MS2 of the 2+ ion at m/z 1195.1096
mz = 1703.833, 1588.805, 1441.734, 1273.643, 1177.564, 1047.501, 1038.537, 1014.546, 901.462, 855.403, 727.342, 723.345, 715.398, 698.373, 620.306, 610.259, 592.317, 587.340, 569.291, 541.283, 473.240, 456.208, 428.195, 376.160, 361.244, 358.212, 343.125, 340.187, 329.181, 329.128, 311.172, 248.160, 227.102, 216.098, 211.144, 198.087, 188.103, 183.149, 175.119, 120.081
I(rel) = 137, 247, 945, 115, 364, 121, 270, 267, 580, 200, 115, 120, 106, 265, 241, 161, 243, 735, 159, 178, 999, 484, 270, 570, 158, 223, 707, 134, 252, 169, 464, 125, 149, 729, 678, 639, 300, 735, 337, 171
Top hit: NTIPIFDFPAC(+57.02)VIGEQPELTK
Match probability: 0.99
Molecular formula: C109H169N25O33S
Error: +0.5 ppm
Cleavages seen: 12 of 20
Neutral mass: 2388.205 Da
Residues the ladder does not order: N1-T2, P4-F6, P9-A10, C11-V12, G14-E15, P17-E18, T20-K21
Assigned peaks: 248.160 y(2), 361.244 y(3), 587.340 y(5), 715.398 y(6), 901.462 y(8), 1014.546 y(9), 1273.643 y(11), 1441.734 y(13), 1588.805 y(14), 1703.833 y(15), 216.098 b(2), 329.181 b(3), 698.373 y(6)-NH3, 198.087 b(2)-H2O, 311.172 b(3)-H2O, 188.103 a(2), 183.149 int(IP-CO), 211.144 int(IP), 227.102 int(PE), 329.128 int(PAC(+57.02)), 340.187 int(PEL), 358.212 int(PIF), 428.195 int(PAC(+57.02)V), 473.240 int(PIFD), 541.283 int(PAC(+57.02)VI), 620.306 int(PIFDF), 120.081 immonium F

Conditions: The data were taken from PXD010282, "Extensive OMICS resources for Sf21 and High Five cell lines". Species listed for the study: Spodoptera frugiperda and Trichoplusia ni. The proteins were cleaved with trypsin. These are deconvoluted peaks, so an ion of higher charge, the precursor included, can appear at its 1+ m/z.